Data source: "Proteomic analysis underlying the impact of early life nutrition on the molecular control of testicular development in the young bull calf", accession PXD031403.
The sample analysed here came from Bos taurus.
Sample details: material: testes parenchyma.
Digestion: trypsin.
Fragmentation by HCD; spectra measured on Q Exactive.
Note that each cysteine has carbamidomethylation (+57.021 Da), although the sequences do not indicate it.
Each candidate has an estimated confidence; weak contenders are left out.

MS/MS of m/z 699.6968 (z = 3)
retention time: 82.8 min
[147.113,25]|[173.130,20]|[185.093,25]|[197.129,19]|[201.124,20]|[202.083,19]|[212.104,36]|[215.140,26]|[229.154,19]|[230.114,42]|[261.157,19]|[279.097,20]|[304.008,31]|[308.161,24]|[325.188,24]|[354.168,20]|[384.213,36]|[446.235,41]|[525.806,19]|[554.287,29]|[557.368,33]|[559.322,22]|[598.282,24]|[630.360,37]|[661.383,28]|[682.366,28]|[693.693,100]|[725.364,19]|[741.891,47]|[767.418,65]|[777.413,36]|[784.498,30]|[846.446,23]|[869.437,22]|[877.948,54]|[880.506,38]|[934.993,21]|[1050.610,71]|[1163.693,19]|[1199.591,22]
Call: QTISN[Deamidated]ACGTIGLIHAIANNK
Probability: 0.25
Precursor neutral mass: 2096.069 Da
Peak identities:
m/z 147.113: y1
m/z 173.130: IS-CO internal
m/z 197.129: TI-H2O internal
m/z 201.124: IS internal
m/z 212.104: b2-H2O
m/z 215.140: TI internal
m/z 230.114: b2
m/z 261.157: y2
m/z 325.188: b3-H2O
m/z 384.213: y7 2+
m/z 446.235: y4
m/z 525.806: y10 2+
m/z 559.322: y5
m/z 598.282: b6-H2O
m/z 630.360: y6
m/z 661.383: y13 2+
m/z 693.693: prec-H2O 3+
m/z 725.364: b14-H2O 2+
m/z 767.418: y7
m/z 869.437: y17-NH3 2+
m/z 877.948: y17 2+
m/z 880.506: y8
m/z 1050.610: y10
m/z 1163.693: y11